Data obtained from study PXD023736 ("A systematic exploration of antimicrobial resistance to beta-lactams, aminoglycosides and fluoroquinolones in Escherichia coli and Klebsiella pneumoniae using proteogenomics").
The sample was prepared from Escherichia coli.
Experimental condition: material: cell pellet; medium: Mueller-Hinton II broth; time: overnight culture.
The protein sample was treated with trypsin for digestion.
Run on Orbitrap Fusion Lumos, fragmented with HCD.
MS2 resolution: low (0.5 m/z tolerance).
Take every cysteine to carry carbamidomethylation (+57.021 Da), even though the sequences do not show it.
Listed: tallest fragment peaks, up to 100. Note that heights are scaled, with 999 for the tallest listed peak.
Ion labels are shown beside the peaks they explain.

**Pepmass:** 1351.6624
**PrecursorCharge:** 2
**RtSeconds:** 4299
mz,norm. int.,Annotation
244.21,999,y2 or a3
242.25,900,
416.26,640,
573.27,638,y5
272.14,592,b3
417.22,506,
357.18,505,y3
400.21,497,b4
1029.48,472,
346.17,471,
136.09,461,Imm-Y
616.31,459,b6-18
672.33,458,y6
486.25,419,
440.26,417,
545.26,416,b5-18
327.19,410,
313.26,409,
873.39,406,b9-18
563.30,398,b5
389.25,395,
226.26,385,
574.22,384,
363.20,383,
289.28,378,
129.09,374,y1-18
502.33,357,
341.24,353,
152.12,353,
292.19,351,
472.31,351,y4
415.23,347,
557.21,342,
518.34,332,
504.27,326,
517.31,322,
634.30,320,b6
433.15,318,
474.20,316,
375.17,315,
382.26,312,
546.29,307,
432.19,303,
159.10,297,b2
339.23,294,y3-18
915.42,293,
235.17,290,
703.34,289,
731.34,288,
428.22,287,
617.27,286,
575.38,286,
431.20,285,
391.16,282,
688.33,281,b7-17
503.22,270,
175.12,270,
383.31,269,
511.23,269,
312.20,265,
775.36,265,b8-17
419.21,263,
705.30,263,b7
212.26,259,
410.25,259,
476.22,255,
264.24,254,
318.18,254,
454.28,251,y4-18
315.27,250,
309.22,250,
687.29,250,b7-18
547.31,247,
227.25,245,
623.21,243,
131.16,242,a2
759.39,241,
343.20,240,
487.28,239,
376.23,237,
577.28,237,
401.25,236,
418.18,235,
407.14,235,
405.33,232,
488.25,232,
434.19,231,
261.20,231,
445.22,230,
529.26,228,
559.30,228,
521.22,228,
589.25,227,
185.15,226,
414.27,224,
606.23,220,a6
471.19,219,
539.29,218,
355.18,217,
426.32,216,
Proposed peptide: SALQYAASVAGLM(ox)ITTECM(ox)VTDLPK
Chance of being right: 0.90
Elemental formula: C115H192N28O40S3; Calculated monoisotopic mass: 2701.3013 Da; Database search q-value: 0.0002; Protein match: Chaperonin GroEL (groEL, P0A6F7); Location: 502-526; Taxon: Escherichia coli; Measured neutral mass: 2701.310 Da